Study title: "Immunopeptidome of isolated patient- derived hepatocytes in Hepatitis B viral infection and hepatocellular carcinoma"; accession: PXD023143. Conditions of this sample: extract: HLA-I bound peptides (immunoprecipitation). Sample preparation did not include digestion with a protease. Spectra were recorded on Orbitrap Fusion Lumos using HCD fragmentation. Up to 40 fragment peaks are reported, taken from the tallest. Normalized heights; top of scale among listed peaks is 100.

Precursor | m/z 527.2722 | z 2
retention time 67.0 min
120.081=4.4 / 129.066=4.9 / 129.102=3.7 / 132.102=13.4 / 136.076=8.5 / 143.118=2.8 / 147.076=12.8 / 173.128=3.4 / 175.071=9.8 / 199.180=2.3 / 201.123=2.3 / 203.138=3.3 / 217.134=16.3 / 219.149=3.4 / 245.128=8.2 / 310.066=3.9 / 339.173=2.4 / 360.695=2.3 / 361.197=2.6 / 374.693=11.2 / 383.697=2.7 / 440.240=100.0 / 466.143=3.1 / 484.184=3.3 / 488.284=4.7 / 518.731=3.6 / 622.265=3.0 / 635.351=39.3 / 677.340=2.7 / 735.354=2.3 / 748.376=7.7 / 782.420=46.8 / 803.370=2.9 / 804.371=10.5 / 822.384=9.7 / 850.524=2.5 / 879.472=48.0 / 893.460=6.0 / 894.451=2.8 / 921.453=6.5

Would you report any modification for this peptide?
No modifications to list.

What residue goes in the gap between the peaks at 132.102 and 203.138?
The step is 71.036; alanine (A) has residue mass 71.037 and matches it.

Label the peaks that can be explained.
132.10 [y1], 203.14 [y2], 488.28 [y4], 635.35 [y5], 782.42 [y6], 879.47 [y7], 440.24 [y7++], 175.07 [b2], 147.08 [a2], 217.13 [PF-CO internal], 245.13 [PF internal], 677.34 [PFFRE internal], 748.38 [PFFREA internal], 120.08 [imm(F)]

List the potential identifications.
SSPFFREAL [almost certain, 99%]

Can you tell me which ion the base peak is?
The peak at m/z 440.240 is the ion y7++, which here means the last 7 residues (PFFREAL), charge 2+.